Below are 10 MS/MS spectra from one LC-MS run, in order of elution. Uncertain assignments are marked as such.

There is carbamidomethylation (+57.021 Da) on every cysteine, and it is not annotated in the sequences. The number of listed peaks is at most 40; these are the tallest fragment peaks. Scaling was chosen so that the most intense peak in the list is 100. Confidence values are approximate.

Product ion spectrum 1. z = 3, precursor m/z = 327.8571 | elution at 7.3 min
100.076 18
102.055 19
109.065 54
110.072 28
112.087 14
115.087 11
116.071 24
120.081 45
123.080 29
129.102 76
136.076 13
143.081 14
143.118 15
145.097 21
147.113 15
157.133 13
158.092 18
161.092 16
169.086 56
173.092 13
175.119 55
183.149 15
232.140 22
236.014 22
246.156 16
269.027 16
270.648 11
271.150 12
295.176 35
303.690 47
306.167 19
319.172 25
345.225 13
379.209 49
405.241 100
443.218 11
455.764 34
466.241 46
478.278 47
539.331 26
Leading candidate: TALRDHLR
Conf.: uncertain
Fragment assignments: immonium H at 110.072 | immonium R-NH3 at 112.087 | a2 at 145.097 | y1-NH3 at 158.092 | b2 at 173.092 | y1 at 175.119 | y4 2+ at 270.648 | y6 2+ at 405.241

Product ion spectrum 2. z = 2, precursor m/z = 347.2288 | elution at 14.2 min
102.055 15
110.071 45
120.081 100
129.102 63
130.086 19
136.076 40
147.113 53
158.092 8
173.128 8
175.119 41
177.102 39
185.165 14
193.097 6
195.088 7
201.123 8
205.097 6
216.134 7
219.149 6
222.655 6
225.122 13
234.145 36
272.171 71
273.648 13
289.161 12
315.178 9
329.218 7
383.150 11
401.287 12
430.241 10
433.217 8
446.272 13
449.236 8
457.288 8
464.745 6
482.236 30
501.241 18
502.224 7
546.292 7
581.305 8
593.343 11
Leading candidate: unknown

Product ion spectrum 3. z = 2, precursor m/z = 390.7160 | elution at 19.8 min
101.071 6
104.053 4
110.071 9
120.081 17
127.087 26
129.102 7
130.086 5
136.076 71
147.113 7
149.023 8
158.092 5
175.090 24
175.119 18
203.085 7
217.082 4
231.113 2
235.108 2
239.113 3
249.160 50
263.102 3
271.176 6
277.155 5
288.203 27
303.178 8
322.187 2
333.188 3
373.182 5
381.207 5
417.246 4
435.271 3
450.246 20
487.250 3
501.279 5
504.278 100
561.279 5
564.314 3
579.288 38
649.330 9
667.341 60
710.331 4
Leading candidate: none found

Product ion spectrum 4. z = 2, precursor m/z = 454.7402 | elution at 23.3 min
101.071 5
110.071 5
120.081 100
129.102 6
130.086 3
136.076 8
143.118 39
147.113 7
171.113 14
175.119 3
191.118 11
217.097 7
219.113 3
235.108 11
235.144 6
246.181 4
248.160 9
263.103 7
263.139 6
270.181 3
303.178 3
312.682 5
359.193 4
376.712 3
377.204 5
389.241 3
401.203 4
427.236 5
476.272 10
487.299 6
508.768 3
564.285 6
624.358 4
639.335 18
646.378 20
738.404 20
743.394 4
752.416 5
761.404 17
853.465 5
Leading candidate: FDGIMVAR
Conf.: uncertain
Fragment assignments: immonium F at 120.081 | int(GI-CO) at 143.118 | int(GI) at 171.113 | y1 at 175.119 | a2 at 235.108 | b2 at 263.103 | y4 at 476.272 | y6 at 646.378 | y7-H2O at 743.394 | y7 at 761.404

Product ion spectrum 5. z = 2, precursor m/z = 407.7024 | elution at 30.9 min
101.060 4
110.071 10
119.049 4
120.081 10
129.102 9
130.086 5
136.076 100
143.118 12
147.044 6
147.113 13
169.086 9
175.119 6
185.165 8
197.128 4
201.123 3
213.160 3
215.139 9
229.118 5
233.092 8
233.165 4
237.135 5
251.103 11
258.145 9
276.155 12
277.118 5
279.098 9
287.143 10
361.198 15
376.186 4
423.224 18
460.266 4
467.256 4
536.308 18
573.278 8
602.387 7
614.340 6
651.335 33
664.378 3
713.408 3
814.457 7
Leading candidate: no reliable match
Seems to contain ions of: AVVHTVGPVWR/3 at m/z 407.57, with y1 at 175.119 | y2 at 361.198 | y3 at 460.266 | y5 at 614.340 | b7 at 664.378 | y6 at 713.408 | y7 at 814.457

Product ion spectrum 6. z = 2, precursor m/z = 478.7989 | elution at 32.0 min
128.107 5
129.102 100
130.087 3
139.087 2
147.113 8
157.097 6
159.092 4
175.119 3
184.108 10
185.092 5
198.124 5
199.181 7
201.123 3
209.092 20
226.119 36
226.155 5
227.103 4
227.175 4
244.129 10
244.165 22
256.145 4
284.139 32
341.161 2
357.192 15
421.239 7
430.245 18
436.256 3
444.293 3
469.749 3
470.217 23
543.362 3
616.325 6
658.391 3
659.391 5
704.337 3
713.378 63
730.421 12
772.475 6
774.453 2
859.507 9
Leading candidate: LLGTQIVGR
Conf.: outside chance
Fragment assignments: y1 at 175.119 | a2 at 199.181 | b2 at 227.175 | y4 at 444.293 | y7 at 730.421

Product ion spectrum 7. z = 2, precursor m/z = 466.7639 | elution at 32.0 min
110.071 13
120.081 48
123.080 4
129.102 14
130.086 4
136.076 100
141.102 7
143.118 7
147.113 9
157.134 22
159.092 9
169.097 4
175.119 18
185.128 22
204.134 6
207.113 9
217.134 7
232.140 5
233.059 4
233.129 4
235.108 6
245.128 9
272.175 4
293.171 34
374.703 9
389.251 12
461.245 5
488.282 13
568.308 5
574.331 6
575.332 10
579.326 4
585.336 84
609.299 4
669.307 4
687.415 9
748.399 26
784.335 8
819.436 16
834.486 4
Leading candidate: LAYPALER
Conf.: probable
Share of listed intensity explained: 64%
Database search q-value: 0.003
Fragment assignments: immonium Y at 136.076 | int(PA-CO) at 141.102 | a2 at 157.134 | int(PA) at 169.097 | y1 at 175.119 | b2 at 185.128 | int(AY-CO) at 207.113 | int(AY) at 235.108 | y5 2+ at 293.171 | y6 2+ at 374.703 | y4 at 488.282 | y5-NH3 at 568.308 | y5 at 585.336 | y6 at 748.399 | y7 at 819.436

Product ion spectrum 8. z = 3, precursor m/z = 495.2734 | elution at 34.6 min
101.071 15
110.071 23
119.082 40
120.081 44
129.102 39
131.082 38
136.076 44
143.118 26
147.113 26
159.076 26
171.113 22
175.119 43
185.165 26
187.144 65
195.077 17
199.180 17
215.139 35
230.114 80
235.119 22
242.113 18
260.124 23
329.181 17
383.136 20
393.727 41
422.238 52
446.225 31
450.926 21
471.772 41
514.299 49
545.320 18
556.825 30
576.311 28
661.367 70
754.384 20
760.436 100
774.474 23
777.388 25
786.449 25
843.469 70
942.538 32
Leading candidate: unassigned

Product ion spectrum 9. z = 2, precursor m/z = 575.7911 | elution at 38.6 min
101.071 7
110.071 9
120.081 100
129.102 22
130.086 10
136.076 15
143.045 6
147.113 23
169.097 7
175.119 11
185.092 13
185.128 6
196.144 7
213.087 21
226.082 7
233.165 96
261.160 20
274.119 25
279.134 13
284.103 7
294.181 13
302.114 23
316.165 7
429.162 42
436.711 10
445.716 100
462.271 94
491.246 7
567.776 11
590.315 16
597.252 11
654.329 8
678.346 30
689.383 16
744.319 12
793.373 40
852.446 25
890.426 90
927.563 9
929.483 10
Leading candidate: LFPDTDPAFK
Conf.: probable
Share of listed intensity explained: 75%
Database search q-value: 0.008
Fragment assignments: immonium F at 120.081 | y1-H2O at 129.102 | y1-NH3 at 130.086 | y1 at 147.113 | int(PA) at 169.097 | int(PD-CO) at 185.092 | int(PD) at 213.087 | a2 at 233.165 | b2 at 261.160 | y2 at 294.181 | int(PAF) at 316.165 | int(PDTD) at 429.162 | y8-H2O 2+ at 436.711 | y8 2+ at 445.716 | y4 at 462.271 | int(PDTDPA) at 597.252 | y6 at 678.346 | y7 at 793.373 | y8 at 890.426

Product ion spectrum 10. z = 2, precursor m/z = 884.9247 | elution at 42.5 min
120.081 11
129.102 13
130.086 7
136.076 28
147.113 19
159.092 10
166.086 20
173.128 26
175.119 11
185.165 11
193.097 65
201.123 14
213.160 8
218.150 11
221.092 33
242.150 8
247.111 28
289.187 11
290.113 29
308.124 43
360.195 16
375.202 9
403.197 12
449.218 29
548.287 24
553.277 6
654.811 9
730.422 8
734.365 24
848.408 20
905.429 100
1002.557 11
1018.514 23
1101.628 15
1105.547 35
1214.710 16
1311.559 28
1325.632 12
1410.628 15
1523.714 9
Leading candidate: unidentified

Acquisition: Proteolytic enzyme: trypsin. Mass spectrometer: Orbitrap Exploris 480. Fragmentation method: HCD.